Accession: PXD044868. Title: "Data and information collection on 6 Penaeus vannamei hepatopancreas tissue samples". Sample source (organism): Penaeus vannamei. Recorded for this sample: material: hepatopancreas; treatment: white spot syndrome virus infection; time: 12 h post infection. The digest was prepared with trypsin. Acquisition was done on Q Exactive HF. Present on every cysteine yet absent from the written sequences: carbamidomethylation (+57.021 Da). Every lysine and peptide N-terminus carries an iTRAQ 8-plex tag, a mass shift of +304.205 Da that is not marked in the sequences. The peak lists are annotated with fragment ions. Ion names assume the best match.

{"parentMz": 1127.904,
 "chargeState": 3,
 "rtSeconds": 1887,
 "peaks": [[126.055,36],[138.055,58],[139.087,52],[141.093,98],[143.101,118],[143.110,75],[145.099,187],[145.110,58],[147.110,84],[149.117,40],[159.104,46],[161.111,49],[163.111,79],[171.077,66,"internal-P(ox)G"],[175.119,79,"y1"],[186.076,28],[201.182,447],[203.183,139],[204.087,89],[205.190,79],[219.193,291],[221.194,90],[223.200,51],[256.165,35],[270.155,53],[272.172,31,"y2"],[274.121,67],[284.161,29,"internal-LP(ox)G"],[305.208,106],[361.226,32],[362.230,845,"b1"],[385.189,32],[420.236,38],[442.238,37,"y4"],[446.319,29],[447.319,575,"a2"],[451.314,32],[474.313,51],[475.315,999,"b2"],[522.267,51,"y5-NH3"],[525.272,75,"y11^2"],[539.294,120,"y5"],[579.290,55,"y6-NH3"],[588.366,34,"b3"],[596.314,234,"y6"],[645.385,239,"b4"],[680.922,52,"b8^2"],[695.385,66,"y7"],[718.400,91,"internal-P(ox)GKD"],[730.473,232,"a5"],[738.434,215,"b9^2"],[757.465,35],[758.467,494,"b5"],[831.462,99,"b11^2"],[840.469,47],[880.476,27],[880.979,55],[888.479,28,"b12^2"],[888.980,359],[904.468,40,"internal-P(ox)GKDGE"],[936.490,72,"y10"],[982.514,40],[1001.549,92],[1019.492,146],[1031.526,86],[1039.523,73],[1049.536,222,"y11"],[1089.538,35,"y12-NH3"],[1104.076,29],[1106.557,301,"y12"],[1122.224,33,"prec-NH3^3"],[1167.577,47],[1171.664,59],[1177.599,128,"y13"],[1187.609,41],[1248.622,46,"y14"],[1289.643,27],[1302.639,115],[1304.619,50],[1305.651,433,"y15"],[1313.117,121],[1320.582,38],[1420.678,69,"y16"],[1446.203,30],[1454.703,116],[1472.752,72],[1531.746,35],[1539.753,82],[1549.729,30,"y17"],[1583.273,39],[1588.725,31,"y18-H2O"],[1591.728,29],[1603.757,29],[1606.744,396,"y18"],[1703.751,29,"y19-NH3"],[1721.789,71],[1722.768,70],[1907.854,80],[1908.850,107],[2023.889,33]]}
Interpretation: GLP(ox)GIP(ox)GKDGENGEDGAAGP(ox)P(ox)GAVGPP(ox)GPR 0.75